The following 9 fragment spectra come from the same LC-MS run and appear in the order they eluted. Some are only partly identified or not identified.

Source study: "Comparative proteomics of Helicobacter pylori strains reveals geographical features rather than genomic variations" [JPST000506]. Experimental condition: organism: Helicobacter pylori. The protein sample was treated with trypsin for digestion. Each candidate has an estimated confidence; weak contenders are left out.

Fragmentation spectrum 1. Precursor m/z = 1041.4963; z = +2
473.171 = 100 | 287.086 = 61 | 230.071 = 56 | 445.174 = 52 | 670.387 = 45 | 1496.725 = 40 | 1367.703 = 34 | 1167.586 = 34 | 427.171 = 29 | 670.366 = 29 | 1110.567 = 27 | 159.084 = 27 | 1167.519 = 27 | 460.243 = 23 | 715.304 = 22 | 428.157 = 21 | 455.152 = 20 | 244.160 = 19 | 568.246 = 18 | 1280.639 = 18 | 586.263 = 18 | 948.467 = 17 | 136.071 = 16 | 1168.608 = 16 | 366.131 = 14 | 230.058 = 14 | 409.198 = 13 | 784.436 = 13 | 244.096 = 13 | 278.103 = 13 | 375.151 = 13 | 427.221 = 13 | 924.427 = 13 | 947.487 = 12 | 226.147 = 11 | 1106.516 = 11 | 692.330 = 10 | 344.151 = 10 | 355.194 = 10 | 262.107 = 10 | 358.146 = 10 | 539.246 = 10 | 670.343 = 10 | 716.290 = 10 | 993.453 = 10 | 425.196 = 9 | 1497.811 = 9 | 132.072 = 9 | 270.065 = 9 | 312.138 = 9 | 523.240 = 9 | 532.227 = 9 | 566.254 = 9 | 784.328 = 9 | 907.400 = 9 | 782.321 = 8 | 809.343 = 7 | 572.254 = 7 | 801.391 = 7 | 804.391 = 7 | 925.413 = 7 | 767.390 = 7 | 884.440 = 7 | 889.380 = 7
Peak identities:
- y3-H2O, 355.194
- internal-PLSE, 427.221
- y4, 460.243
- b4, 473.171
- b5-H2O, 568.246
- b5, 586.263
- y6, 670.387
- b6, 715.304
- y7-NH3, 767.390
- b7-H2O, 784.328
- y7, 784.436
- y8, 947.487
- y9, 1110.567
- y10, 1167.586
- y11, 1280.639
- y12, 1367.703
- y13, 1496.725
First choice: [+57.0215]-DGGWIESIGYYNPLSEPK
Conf.: medium, 70%

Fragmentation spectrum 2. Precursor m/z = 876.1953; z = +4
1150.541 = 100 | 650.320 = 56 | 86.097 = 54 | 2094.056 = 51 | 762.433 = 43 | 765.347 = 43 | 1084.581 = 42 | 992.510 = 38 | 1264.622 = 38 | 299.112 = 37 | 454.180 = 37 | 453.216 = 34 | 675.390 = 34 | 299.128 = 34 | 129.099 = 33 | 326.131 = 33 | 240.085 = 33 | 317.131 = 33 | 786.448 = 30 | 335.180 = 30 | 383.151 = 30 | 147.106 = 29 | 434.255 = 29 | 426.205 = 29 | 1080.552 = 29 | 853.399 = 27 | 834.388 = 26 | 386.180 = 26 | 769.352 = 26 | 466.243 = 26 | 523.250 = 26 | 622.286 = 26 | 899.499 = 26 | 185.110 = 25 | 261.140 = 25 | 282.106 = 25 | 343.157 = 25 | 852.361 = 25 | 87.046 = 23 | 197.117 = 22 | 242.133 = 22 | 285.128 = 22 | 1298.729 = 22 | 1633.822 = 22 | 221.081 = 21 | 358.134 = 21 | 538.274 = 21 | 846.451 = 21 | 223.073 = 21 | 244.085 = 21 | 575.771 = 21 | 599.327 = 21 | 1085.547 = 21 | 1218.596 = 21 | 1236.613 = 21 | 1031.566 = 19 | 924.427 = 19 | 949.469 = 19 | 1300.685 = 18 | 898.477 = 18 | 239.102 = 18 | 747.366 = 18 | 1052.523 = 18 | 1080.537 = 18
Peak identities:
- imm. L/I, 86.097
- a2, 129.099
- internal-VEN, 343.157
- internal-QDN, 358.134
- b4-NH3, 383.151
- y4, 434.255
- b11++, 575.771
- y11++, 599.327
- b6, 650.320
- y6, 675.390
- y7, 762.433
- b7, 765.347
- b8-H2O, 834.388
- y23+++, 846.451
- y8, 899.499
- y10, 1084.581
- b30+++, 1085.547
- b11, 1150.541
- b23-NH3++, 1236.613
- y12, 1298.729
- y19-NH3, 2094.056
First choice: GVENIHN[+0.9840]SINALQQDVQDNLTIANHSLQVSTK
Conf.: low, 45%
Other candidates: GVENIHNSIN[+0.9840]ALQQDVQDNLTIANHSLQVSTK [very low, 30%]; GVEN[+0.9840]IHNSINALQQDVQDNLTIANHSLQVSTK [very low, 10%]

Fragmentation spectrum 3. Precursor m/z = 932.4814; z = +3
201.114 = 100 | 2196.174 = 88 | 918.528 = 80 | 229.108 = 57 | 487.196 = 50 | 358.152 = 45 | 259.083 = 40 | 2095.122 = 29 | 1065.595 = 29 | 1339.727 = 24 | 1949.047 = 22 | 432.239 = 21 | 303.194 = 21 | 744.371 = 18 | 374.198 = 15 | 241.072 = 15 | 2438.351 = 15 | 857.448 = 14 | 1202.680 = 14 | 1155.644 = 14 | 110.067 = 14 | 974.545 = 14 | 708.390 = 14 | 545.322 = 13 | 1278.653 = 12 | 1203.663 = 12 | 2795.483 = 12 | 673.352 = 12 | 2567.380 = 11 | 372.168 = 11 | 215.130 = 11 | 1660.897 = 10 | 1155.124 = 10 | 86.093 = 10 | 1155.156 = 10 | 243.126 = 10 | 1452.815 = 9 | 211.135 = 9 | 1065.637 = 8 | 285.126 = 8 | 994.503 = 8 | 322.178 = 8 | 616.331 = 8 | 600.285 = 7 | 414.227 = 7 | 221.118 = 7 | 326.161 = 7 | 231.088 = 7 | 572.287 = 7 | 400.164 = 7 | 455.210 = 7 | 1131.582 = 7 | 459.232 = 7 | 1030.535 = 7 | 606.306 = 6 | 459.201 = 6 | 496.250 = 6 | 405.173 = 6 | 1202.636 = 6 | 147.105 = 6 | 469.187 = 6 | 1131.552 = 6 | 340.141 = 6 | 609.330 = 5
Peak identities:
- y4-H2O, 414.227
- y4, 432.239
- b4-H2O, 469.187
- b4, 487.196
- y5, 545.322
- b5, 600.285
- internal-PLYIE, 616.331
- internal-PLYIEG, 673.352
- y6, 708.390
- y8, 918.528
- y17++, 974.545
- y9, 1065.595
- y20++, 1155.124
- y10, 1202.636
- y11, 1339.727
- y12, 1452.815
- y14, 1660.897
- y18, 2095.122
- y19, 2196.174
- y22, 2567.380
First choice: N[+0.9840]LEEITFSSLHALHHFPLYIEGVK
Conf.: fairly high, 90%

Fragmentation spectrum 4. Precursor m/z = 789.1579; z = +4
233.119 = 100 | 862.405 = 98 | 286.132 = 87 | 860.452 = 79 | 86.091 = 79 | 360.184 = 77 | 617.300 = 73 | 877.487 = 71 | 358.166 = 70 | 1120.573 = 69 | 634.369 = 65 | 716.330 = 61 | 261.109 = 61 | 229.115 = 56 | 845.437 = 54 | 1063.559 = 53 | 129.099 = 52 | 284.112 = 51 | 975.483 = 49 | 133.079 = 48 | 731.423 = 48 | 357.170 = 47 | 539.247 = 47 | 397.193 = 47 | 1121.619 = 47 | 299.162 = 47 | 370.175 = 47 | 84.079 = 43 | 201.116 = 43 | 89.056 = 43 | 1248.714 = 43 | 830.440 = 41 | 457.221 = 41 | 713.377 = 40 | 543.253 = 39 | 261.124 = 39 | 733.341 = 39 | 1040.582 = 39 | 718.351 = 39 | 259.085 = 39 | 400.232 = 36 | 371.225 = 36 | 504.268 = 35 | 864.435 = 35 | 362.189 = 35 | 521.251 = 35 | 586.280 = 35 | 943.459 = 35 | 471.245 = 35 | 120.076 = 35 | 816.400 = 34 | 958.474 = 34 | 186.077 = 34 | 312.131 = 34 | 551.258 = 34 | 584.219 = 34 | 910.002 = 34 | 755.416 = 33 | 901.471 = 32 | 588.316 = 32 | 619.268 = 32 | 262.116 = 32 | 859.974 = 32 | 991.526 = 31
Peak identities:
- b6++, 358.166
- b5, 586.280
- y6, 634.369
- b12++, 718.351
- y17++, 859.974
- b7, 862.405
- y9, 877.487
- b8, 975.483
- y11, 1063.559
- y12, 1120.573
First choice: NN[+0.9840]DKIEFLTPYVVEEIKGDASGVSSLSIK
Conf.: low, 45%
Other candidates: N[+0.9840]NDKIEFLTPYVVEEIKGDASGVSSLSIK [very low, 35%]
Localization is not certain.

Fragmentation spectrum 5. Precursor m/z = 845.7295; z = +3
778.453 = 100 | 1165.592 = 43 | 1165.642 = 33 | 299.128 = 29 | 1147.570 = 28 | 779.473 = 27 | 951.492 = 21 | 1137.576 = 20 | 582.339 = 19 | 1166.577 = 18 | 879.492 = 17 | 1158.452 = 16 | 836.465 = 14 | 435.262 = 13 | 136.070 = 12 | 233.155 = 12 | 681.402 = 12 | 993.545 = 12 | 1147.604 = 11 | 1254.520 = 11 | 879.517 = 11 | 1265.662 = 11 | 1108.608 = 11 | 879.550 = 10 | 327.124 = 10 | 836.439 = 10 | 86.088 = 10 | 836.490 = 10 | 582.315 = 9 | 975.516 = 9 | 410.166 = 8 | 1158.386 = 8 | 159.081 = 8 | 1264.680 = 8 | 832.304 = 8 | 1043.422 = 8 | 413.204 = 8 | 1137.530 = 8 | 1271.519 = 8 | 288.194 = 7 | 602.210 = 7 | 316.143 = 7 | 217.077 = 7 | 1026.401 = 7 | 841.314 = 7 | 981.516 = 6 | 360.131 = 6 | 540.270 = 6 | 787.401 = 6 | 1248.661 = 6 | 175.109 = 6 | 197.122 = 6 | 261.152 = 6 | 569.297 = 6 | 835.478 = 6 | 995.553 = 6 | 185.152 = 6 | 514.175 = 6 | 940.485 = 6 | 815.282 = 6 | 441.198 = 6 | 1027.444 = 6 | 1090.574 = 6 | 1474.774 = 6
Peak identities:
- b3-H2O, 410.166
- y4, 582.339
- y5, 681.402
- y6, 778.453
- y7, 879.517
- y8, 993.545
- b8-NH3, 1026.401
- b8, 1043.422
- y9-H2O, 1090.574
- y10-H2O, 1147.604
- b9, 1158.452
- y10, 1165.592
- b10-NH3, 1254.520
- y11, 1264.680
- b10, 1271.519
- y13-H2O, 1474.774
First choice: YYTEEGNWDLVGN[+0.9840]NTPVFFIR
Conf.: fairly high, 85%

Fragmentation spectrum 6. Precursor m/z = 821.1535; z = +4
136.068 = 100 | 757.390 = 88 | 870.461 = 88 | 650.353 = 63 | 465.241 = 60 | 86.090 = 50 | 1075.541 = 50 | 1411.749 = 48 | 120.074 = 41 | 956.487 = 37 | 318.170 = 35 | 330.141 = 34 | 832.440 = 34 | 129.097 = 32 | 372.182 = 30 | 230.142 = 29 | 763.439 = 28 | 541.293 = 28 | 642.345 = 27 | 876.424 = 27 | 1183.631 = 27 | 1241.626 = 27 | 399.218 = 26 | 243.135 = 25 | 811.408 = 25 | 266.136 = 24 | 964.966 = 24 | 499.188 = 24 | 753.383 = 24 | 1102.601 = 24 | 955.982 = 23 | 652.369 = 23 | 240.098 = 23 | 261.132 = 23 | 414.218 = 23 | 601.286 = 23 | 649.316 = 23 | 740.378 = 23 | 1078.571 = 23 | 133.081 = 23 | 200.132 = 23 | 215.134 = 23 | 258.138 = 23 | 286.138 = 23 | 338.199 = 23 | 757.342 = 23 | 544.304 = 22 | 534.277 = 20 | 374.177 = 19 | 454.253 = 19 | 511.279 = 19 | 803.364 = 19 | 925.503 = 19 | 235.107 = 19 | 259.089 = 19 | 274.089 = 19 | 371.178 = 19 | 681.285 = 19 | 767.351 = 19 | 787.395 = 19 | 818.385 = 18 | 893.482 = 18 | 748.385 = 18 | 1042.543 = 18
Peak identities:
- internal-LGD, 286.138
- y5, 465.241
- y9++, 511.279
- b6, 642.345
- y6, 650.353
- b7, 757.390
- y7, 763.439
- b8, 870.461
- y10, 1078.571
- b11, 1183.631
- y11, 1241.626
- b13, 1411.749
First choice: VRLGDTDLIAEVEHDYTIYGEELK[+57.0215]FGGGK
Conf.: very low, 35%

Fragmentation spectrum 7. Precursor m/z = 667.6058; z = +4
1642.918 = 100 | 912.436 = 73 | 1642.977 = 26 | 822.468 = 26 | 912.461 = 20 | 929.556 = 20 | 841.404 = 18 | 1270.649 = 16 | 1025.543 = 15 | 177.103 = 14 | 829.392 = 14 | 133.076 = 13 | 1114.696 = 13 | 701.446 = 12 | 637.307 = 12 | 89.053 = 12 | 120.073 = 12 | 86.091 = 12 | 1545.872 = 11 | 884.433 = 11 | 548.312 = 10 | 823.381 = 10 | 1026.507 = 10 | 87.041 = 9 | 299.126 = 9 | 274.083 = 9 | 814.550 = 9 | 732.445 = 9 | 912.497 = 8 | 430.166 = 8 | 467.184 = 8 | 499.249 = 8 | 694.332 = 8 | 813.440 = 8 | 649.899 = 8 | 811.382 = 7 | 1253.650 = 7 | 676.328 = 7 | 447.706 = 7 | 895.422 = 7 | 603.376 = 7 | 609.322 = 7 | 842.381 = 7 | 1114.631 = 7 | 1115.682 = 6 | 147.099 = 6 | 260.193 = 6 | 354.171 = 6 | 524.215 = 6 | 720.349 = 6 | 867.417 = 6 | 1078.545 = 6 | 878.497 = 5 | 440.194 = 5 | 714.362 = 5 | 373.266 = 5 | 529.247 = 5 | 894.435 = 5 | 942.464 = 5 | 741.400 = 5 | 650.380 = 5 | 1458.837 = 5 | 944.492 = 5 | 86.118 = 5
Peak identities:
- y2, 260.193
- b10-H2O++, 447.706
- b6, 524.215
- internal-PSNMV, 529.247
- y14+++, 548.312
- b7, 637.307
- b8-H2O, 676.328
- b8, 694.332
- y6, 701.446
- internal-PSNMVK[+57.0215], 714.362
- y14-NH3++, 813.440
- y7, 814.550
- b9-H2O, 823.381
- b9, 841.404
- y15++, 878.497
- a10, 884.433
- b10-H2O, 894.435
- b10-NH3, 895.422
- b10, 912.436
- y8, 929.556
- y9, 1114.696
- y12, 1458.837
- y13, 1545.872
- y14, 1642.918
First choice: TGGNHGIGFAIPSNMVK[+57.0215]DIVTQLIK
Conf.: medium, 70%

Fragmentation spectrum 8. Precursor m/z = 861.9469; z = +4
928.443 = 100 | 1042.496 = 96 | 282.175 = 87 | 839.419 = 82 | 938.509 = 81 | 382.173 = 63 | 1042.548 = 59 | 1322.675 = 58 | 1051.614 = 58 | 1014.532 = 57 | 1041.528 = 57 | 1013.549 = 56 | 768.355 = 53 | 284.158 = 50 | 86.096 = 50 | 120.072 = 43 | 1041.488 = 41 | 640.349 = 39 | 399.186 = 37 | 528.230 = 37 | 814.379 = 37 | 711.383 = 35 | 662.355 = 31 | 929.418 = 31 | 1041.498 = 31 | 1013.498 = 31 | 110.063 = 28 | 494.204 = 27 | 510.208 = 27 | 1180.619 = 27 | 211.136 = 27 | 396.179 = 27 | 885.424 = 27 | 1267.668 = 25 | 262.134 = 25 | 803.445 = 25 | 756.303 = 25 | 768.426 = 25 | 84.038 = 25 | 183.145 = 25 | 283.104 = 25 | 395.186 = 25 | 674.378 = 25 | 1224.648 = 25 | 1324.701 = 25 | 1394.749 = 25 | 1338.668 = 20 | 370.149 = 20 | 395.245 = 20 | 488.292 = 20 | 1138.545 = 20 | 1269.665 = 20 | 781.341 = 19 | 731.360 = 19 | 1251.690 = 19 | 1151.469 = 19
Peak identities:
- imm. L/I, 86.096
- y3-NH3, 382.173
- b8-NH3++, 399.186
- y5, 640.349
- y6, 711.383
- b8, 814.379
- b9, 928.443
- y9, 938.509
- b10, 1041.498
- b11, 1138.545
- y11, 1180.619
- y12, 1267.668
- b13, 1322.675
First choice: AN[-17.0265]GRAPYTNLPIAVLVNGGSASASEIVAGALQDHK
Conf.: very low, 30%
Other candidates: ANGRAPYTN[-17.0265]LPIAVLVNGGSASASEIVAGALQDHK [very low, 5%]
Localization is not certain.

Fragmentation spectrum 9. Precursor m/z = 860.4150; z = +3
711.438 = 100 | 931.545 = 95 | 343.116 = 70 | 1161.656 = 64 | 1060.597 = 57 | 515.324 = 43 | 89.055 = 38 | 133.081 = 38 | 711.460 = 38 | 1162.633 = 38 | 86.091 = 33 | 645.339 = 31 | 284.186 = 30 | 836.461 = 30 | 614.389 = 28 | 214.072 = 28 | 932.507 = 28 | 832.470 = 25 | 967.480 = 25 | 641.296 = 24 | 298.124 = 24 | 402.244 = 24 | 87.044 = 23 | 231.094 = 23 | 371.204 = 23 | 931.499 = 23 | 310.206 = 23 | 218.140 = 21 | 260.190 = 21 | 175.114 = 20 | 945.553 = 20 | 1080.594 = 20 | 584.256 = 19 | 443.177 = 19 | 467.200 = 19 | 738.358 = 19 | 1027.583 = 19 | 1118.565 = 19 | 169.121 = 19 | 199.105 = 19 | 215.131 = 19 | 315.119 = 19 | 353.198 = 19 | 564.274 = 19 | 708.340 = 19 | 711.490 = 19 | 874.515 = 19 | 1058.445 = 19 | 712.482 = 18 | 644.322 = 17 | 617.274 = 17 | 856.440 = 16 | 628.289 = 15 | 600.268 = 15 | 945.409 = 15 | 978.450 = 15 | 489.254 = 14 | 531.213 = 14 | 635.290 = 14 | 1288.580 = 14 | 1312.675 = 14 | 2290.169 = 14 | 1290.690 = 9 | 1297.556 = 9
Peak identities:
- y3, 402.244
- y4, 515.324
- y5, 614.389
- y6, 711.460
- y7, 874.515
- y8, 931.545
- y16++, 967.480
- y9, 1060.597
First choice: NNEVWEC[+57.0215]LQEITEGYPVLLNR with an M+3 precursor
Conf.: low, 55%
Other candidates: NN[+0.9840]EVWEC[+57.0215]LQEITEGYPVLLNR with an M+2 precursor [very low, 15%]; N[+0.9840]NEVWEC[+57.0215]LQEITEGYPVLLNR with an M+2 precursor [very low, 15%]
The 1 Da shift has two readings: isotope or deamidation.